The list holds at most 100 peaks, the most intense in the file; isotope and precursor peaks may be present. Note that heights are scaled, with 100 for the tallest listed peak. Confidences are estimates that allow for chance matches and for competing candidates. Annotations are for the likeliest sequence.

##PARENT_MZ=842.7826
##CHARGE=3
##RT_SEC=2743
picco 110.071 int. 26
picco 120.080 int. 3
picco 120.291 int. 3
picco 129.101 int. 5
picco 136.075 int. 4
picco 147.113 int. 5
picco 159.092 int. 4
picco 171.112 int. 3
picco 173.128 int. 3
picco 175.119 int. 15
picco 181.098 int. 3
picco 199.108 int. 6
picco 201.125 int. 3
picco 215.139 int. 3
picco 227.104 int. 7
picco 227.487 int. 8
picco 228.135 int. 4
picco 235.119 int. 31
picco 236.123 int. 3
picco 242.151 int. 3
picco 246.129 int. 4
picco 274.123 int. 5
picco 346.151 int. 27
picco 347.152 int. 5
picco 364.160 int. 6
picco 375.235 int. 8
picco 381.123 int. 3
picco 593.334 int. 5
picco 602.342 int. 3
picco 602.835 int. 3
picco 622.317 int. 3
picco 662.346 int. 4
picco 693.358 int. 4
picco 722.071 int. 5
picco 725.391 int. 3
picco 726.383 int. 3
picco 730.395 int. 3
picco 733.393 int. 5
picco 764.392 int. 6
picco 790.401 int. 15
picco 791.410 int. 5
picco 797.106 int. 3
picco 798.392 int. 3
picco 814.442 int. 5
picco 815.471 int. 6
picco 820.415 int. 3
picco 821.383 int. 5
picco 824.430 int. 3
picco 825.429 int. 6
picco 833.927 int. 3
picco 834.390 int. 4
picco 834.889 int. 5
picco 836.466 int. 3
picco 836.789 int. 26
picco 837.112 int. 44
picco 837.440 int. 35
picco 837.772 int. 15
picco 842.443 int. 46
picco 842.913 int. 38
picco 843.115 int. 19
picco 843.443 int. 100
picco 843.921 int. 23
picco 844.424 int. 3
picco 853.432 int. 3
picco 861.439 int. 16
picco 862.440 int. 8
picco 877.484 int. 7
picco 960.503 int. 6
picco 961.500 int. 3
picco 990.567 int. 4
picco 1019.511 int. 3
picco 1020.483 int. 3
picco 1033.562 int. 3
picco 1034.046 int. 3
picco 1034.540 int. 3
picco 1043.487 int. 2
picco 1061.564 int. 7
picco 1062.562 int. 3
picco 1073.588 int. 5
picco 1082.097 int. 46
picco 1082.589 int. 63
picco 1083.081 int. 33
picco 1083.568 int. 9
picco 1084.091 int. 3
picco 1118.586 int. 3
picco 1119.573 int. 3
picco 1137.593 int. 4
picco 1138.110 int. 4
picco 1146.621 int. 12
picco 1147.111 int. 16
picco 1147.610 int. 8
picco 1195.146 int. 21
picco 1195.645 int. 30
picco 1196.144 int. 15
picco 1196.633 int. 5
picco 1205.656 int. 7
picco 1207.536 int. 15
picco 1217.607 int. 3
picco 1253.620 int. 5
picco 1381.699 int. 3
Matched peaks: 110.071 (imm. H) | 171.112 (LG internal) | 173.128 (TV-CO internal) | 175.119 (y1+) | 199.108 (PE-CO internal) | 201.125 (TV internal) | 215.139 (LT internal) | 227.104 (PE internal) | 228.135 (VAG internal) | 235.119 (b2+) | 236.123 (b2+ M+1) | 346.151 (b3-H2O+) | 347.152 (b3-H2O+ M+1) | 364.160 (b3+) | 375.235 (y3+) | 662.346 (y6+) | 733.393 (y7+) | 790.401 (y8+) | 791.410 (y8+ M+1) | 824.430 (b15-H2O++) | 836.789 (p-H2O+++) | 837.112 (p-NH3+++) | 837.440 (p-NH3+++ M+1) | 837.772 (p-NH3+++ M+2) | 861.439 (y9+) | 862.440 (y9+ M+1) | 960.503 (y10+) | 961.500 (y10+ M+1) | 1033.562 (y20++) | 1061.564 (y11+) | 1062.562 (y11+ M+1) | 1073.588 (y21-NH3++) | 1082.097 (y21++) | 1137.593 (y22-H2O++) | 1138.110 (y22-NH3++) | 1146.621 (y22++) | 1195.146 (y23++) | 1195.645 (y23++ M+1) | 1196.144 (y23++ M+2) | 1205.656 (b11-H2O+)
Candidates:
1) HPEPPERPLLGELTVAGATADSLR (very strong)
Chemical formula: C110H180N32O36 | Calculated mass: 2525.3238 Da | Precursor mass error: +0.9 ppm | Intensity explained: 47% | Backbone bonds with an ion: 12 of 23 | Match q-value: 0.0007 | Neutral mass: 2525.326 Da | Residues the ladder does not order: P5-L13, T19-D21, S22-L23

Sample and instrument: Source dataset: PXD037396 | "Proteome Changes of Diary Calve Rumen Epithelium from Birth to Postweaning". Organism: Bos taurus. Sample conditions: strain: Holstein; material: rumen epithelium. Proteins were subjected to digestion with trypsin. Fragment spectra were generated by HCD and measured on Q Exactive HF.